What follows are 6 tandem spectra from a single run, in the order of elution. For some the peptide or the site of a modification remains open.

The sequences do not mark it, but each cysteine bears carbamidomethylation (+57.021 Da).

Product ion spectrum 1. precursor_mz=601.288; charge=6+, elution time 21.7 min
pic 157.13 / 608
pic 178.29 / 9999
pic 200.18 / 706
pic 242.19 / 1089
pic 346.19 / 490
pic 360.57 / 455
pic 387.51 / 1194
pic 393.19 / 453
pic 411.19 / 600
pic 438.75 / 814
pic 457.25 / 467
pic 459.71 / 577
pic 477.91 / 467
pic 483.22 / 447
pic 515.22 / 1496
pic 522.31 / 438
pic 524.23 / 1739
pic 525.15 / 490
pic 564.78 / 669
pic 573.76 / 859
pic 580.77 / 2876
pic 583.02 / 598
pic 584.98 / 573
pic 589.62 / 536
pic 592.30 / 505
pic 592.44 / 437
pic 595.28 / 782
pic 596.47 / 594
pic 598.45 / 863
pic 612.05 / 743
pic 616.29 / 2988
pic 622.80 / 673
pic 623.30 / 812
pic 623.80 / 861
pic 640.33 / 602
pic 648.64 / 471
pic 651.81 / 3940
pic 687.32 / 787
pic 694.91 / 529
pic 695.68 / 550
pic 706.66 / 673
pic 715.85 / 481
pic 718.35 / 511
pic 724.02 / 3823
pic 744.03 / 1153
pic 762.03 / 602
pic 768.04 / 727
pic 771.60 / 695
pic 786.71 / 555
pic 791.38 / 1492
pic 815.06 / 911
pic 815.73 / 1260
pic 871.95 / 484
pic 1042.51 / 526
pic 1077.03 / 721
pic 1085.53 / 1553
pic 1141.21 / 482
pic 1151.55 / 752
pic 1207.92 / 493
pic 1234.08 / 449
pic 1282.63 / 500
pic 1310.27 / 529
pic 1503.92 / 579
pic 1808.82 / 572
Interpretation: MHQFDKVEMVQIVRPEDSMAALEEM[+15.9949]TGHAEK, good
Formula: C152H244N42O51S4
Calculated monoisotopic mass: 3601.6673 Da
Protein's organism: Escherichia coli
Order not shown by the fragments: M1-M9, I12-S18, E24-K31
Fragment matches:
pic 157.13 / 608 [?]
pic 178.29 / 9999 [?]
pic 200.18 / 706 [?]
pic 242.19 / 1089 [?]
pic 346.19 / 490 [?]
pic 360.57 / 455 [?]
pic 387.51 / 1194 [y10+++]
pic 393.19 / 453 [?]
pic 411.19 / 600 [y11+++]
pic 438.75 / 814 [?]
pic 457.25 / 467 [?]
pic 459.71 / 577 [y8++]
pic 477.91 / 467 [?]
pic 483.22 / 447 [?]
pic 515.22 / 1496 [y9-H2O++]
pic 522.31 / 438 [?]
pic 524.23 / 1739 [y9++]
pic 525.15 / 490 [?]
pic 564.78 / 669 [?]
pic 573.76 / 859 [b9++]
pic 580.77 / 2876 [y10++]
pic 583.02 / 598 [?]
pic 584.98 / 573 [?]
pic 589.62 / 536 [?]
pic 592.30 / 505 [?]
pic 592.44 / 437 [?]
pic 595.28 / 782 [?]
pic 596.47 / 594 [?]
pic 598.45 / 863 [p-NH3^6]
pic 612.05 / 743 [?]
pic 616.29 / 2988 [y11++]
pic 622.80 / 673 [?]
pic 623.30 / 812 [b10++]
pic 623.80 / 861 [b10++ M+1]
pic 640.33 / 602 [?]
pic 648.64 / 471 [?]
pic 651.81 / 3940 [y12++]
pic 687.32 / 787 [b11++]
pic 694.91 / 529 [?]
pic 695.68 / 550 [?]
pic 706.66 / 673 [?]
pic 715.85 / 481 [?]
pic 718.35 / 511 [?]
pic 724.02 / 3823 [b18+++]
pic 744.03 / 1153 [y20+++]
pic 762.03 / 602 [?]
pic 768.04 / 727 [?]
pic 771.60 / 695 [?]
pic 786.71 / 555 [y21+++]
pic 791.38 / 1492 [b20+++]
pic 815.06 / 911 [b21+++]
pic 815.73 / 1260 [?]
pic 871.95 / 484 [?]
pic 1042.51 / 526 [?]
pic 1077.03 / 721 [?]
pic 1085.53 / 1553 [b18++]
pic 1141.21 / 482 [?]
pic 1151.55 / 752 [?]
pic 1207.92 / 493 [?]
pic 1234.08 / 449 [?]
pic 1282.63 / 500 [?]
pic 1310.27 / 529 [?]
pic 1503.92 / 579 [?]
pic 1808.82 / 572 [?]

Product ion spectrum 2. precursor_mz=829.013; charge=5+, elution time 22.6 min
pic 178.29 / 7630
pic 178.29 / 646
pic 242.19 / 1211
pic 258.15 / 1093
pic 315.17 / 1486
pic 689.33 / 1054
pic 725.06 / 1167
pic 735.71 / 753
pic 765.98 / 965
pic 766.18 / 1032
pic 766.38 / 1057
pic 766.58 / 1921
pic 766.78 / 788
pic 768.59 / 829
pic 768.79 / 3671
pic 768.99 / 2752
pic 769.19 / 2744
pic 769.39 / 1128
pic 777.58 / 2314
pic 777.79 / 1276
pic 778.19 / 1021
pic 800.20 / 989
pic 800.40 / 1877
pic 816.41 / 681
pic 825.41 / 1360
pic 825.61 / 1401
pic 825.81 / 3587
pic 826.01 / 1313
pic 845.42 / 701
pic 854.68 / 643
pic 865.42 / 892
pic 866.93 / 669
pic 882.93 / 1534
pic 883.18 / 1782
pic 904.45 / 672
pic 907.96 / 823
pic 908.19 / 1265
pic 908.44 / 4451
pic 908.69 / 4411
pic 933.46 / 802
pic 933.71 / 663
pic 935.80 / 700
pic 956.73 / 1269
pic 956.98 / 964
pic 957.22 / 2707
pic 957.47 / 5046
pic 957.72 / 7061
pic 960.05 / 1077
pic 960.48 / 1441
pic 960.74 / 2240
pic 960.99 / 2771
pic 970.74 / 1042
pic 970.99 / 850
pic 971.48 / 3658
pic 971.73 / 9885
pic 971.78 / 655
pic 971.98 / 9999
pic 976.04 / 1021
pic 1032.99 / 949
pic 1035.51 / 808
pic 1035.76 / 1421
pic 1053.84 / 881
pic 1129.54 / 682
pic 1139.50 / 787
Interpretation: unidentified

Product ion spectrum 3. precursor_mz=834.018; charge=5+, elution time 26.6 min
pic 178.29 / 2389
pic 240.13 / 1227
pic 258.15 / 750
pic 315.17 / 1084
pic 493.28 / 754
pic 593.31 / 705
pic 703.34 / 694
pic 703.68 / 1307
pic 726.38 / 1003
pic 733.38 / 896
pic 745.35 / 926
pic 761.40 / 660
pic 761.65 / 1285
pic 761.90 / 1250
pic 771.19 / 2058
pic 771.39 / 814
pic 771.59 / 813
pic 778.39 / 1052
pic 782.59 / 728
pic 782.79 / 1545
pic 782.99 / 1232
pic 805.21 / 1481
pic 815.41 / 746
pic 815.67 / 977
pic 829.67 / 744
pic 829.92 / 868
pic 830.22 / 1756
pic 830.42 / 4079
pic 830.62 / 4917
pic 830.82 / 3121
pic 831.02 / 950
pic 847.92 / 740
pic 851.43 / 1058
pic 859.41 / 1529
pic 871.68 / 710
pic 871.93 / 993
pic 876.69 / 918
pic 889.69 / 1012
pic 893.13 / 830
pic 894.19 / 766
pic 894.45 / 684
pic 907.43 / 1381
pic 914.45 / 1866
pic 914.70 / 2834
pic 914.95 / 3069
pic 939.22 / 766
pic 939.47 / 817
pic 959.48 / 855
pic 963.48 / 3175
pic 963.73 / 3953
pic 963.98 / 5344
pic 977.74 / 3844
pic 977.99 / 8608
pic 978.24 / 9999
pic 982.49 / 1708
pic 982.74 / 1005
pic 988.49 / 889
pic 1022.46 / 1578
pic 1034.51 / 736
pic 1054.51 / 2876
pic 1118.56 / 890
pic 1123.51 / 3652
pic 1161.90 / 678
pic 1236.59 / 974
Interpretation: unassigned

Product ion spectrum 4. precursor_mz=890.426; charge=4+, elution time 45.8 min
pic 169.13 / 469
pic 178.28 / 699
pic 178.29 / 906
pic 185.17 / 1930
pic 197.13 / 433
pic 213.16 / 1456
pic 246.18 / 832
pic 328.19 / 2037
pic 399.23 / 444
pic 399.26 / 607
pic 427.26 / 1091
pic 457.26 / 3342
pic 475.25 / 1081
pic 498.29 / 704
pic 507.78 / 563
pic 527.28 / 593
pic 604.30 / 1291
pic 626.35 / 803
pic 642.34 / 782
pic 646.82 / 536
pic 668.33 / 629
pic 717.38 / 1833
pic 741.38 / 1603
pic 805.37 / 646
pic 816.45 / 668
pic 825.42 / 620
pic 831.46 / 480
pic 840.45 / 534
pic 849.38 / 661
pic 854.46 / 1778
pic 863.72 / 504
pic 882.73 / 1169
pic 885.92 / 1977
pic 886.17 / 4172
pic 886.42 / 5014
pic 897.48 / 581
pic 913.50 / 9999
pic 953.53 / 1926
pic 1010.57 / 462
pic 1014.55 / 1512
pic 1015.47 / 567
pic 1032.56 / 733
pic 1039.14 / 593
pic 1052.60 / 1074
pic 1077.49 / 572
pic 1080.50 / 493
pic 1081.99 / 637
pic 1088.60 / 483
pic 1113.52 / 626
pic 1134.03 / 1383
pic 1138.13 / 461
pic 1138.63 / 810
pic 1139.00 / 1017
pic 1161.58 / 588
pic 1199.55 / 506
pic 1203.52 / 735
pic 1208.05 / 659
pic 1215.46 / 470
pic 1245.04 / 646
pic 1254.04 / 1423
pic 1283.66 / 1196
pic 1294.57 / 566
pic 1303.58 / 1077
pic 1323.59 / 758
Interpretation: LVDVAQDLVVTEDDCGTHEGIMM[+15.9949]TPVIEGGDVK, firm
Formula: C149H244N38O56S3
Calculated monoisotopic mass: 3557.6576 Da
Protein's organism: Escherichia coli
Order not shown by the fragments: L1-V2, D13-G20, G29-D31, V32-K33
Fragment matches:
pic 169.13 / 469 [int PV-CO]
pic 178.28 / 699 [?]
pic 178.29 / 906 [?]
pic 185.17 / 1930 [a2]
pic 197.13 / 433 [int PV]
pic 213.16 / 1456 [b2]
pic 246.18 / 832 [y2]
pic 328.19 / 2037 [b3]
pic 399.23 / 444 [int VIEG]
pic 399.26 / 607 [a4]
pic 427.26 / 1091 [b4]
pic 457.26 / 3342 [y9++]
pic 475.25 / 1081 [y5]
pic 498.29 / 704 [b5]
pic 507.78 / 563 [y10++]
pic 527.28 / 593 [?]
pic 604.30 / 1291 [y6]
pic 626.35 / 803 [b6]
pic 642.34 / 782 [?]
pic 646.82 / 536 [y12++]
pic 668.33 / 629 [?]
pic 717.38 / 1833 [y7]
pic 741.38 / 1603 [b7]
pic 805.37 / 646 [?]
pic 816.45 / 668 [y8]
pic 825.42 / 620 [?]
pic 831.46 / 480 [?]
pic 840.45 / 534 [?]
pic 849.38 / 661 [?]
pic 854.46 / 1778 [b8]
pic 863.72 / 504 [?]
pic 882.73 / 1169 [?]
pic 885.92 / 1977 [p-H2O++++]
pic 886.17 / 4172 [p-NH3++++]
pic 886.42 / 5014 [p-NH3++++ M+1]
pic 897.48 / 581 [?]
pic 913.50 / 9999 [y9]
pic 953.53 / 1926 [b9]
pic 1010.57 / 462 [?]
pic 1014.55 / 1512 [y10]
pic 1015.47 / 567 [y19-NH3++]
pic 1032.56 / 733 [?]
pic 1039.14 / 593 [?]
pic 1052.60 / 1074 [b10]
pic 1077.49 / 572 [b20++]
pic 1080.50 / 493 [?]
pic 1081.99 / 637 [?]
pic 1088.60 / 483 [?]
pic 1113.52 / 626 [?]
pic 1134.03 / 1383 [b21++]
pic 1138.13 / 461 [?]
pic 1138.63 / 810 [?]
pic 1139.00 / 1017 [y21++]
pic 1161.58 / 588 [y11]
pic 1199.55 / 506 [b22++]
pic 1203.52 / 735 [y22++]
pic 1208.05 / 659 [?]
pic 1215.46 / 470 [?]
pic 1245.04 / 646 [y23-H2O++]
pic 1254.04 / 1423 [y23++]
pic 1283.66 / 1196 [?]
pic 1294.57 / 566 [y24-H2O++]
pic 1303.58 / 1077 [y24++]
pic 1323.59 / 758 [b24++]

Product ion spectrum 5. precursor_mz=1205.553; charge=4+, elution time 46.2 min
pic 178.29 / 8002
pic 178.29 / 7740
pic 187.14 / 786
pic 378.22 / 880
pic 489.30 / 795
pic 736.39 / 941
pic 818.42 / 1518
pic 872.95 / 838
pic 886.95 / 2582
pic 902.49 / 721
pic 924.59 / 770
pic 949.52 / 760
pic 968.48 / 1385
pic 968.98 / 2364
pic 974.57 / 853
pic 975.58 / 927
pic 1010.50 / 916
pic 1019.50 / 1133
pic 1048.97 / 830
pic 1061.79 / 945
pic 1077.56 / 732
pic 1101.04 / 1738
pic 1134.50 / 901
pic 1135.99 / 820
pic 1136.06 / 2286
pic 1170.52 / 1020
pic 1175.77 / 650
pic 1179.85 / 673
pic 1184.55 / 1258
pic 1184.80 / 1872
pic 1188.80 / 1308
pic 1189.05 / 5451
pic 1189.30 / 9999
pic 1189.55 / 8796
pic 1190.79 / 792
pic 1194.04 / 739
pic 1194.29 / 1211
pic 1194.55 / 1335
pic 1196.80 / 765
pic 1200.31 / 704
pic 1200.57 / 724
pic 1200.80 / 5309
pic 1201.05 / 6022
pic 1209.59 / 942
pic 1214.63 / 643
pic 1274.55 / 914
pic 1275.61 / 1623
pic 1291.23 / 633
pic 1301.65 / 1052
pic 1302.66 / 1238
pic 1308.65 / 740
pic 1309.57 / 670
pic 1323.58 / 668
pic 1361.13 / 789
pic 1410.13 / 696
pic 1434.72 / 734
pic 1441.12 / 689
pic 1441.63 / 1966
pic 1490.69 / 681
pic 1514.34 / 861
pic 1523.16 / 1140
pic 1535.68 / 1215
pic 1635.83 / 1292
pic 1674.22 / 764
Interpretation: unidentified

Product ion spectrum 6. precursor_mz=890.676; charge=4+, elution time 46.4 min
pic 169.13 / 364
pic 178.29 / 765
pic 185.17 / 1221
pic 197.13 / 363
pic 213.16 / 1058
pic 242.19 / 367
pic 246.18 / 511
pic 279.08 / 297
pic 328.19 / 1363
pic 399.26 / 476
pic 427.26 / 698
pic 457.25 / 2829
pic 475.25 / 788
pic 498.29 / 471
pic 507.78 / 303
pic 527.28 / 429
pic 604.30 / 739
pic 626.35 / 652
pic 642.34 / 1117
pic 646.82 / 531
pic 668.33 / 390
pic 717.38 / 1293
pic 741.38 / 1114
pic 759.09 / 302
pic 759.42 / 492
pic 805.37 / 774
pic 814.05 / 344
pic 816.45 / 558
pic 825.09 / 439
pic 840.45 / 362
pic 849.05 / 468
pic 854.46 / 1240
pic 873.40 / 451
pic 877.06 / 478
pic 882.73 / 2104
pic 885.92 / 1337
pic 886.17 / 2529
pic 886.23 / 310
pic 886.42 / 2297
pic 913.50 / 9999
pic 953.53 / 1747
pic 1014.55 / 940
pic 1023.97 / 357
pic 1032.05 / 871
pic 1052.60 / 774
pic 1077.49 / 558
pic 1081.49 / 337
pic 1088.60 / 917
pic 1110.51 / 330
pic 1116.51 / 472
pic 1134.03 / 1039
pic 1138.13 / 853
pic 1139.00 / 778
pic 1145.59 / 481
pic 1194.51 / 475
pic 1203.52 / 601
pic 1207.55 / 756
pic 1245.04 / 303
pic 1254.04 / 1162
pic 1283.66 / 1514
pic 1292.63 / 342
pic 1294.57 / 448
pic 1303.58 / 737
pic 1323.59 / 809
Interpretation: no confident match
Some peaks fit a peptide that may have been co-isolated: LVDVAQDLVVTEDDCGTHEGIM[+15.9949]MTPVIEGGDVK [z=4] - b2 213.16, y2 246.18, b3 328.19, b4 427.26, y5 475.25, b5 498.29, y6 604.30, b6 626.35, y7 717.38, b7 741.38, y8 816.45, b8 854.46, y9 913.50, b9 953.53, y10 1014.55, b10 1052.60, y11 1145.59, y12 1292.63

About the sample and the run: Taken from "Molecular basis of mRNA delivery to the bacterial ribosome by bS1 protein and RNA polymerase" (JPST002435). The sample comes from Escherichia coli. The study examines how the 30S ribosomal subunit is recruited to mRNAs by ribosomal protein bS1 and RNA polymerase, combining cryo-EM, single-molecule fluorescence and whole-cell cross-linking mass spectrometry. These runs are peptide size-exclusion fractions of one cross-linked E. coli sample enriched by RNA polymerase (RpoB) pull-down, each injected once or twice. The proteins were cleaved with trypsin. Mass spectrometer: Orbitrap Fusion Lumos. Fragmentation method: HCD.